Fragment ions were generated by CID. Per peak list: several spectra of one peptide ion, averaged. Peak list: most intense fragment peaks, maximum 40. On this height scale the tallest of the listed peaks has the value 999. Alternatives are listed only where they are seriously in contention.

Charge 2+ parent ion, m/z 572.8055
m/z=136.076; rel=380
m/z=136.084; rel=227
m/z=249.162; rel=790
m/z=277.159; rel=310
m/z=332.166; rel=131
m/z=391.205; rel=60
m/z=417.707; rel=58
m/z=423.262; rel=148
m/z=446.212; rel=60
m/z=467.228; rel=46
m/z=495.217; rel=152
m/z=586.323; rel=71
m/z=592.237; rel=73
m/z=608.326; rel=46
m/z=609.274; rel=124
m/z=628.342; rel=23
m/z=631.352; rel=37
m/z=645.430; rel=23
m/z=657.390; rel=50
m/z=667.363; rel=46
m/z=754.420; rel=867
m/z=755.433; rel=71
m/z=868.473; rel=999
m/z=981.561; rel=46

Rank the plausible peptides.
YLNPAYYLK
Estimated probability: 99%

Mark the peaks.
868.47 y7, 754.42 y6, 249.16 a2, 136.08 imm. Y, 277.16 b2, 423.26 y3, 332.17 int. PAY, 586.32 y4, 755.43 y6 13C, 391.21 b3, 446.21 int. NPAY, 657.39 y5, 608.33 int. PAYYL, 981.56 y8

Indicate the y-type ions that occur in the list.
y3, y4, y5, y6, y7 and y8.